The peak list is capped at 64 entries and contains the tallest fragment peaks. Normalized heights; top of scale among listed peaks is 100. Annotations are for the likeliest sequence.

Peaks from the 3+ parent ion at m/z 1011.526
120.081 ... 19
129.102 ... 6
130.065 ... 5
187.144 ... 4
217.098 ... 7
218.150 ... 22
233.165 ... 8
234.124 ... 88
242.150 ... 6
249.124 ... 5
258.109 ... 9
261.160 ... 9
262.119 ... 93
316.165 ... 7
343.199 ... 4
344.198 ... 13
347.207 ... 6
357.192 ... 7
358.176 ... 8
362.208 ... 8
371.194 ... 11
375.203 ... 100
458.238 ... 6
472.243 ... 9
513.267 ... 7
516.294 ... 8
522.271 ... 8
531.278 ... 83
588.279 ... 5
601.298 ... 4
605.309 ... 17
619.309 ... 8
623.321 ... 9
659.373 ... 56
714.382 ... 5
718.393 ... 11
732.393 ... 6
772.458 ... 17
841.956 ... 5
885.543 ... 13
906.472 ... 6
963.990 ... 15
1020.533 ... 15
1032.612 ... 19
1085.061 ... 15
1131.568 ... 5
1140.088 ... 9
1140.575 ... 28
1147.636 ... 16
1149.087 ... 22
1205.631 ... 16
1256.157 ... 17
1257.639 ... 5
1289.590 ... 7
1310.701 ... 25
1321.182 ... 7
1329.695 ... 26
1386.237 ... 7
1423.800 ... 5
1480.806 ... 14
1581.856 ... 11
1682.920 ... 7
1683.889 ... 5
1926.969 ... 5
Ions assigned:
218.150	y2 +AK
531.278	y5 +PTD
659.373	y6 +K
772.458	y7 +I
885.543	y8 +L
1032.612	y9 +F
1147.636	y10 +D
1310.701	y11 +Y
1480.806	y13 +GL
1581.856	y14 +T
841.956	y15^2 +T
906.472	y16^2 +E
1926.969	y17 +D
963.990	y17^2
1020.533	y18^2 +I
1085.061	y19^2 +E
1149.087	y20^2 +Q
1205.631	y21^2 +I
1256.157	y22^2 +T
1329.695	y23^2 +F
1386.237	y24^2 +I
262.119	b2 +NF
375.203	b3 +I
522.271	b4 +F
623.321	b5 +T
129.102	y1-H2O
513.267	y5-H2O
732.393	y13-NH3^2
1140.088	y20-H2O^2
1140.575	y20-NH3^2
1321.182	y23-NH3^2
357.192	b3-H2O
358.176	b3-NH3
605.309	b5-H2O
718.393	b6-H2O
234.124	a2
347.207	a3
233.165	int(FI-CO)
242.150	int(IQ)
249.124	int(FT)
258.109	int(QE)
261.160	int(FI)
343.199	int(TIQ)
344.198	int(IFT-H2O)
362.208	int(IFT)
371.194	int(IQE)
472.243	int(TIQE)
120.081	imm(F)
Match: NFIFTIQEIDETTGLYDFLIKPTDAK
Chance of being right: 99%
Calculated mass: 3031.5430 Da | Matched intensity: 91% | Bonds covered: 20 of 25 | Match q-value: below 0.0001 | Residues whose order the peaks leave open: N1-F2, G14-L15, P22-D24, A25-K26

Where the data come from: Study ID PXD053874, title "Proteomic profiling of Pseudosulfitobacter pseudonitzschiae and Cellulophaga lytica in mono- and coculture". The study's record names Cellulophaga lytica and Pseudosulfitobacter pseudonitzschiae. Experimental condition: material: cells from agar colonies; medium: RMAR agar (1.2% agar). Digestion enzyme: trypsin. Spectra were recorded on Orbitrap Exploris 480 using HCD fragmentation.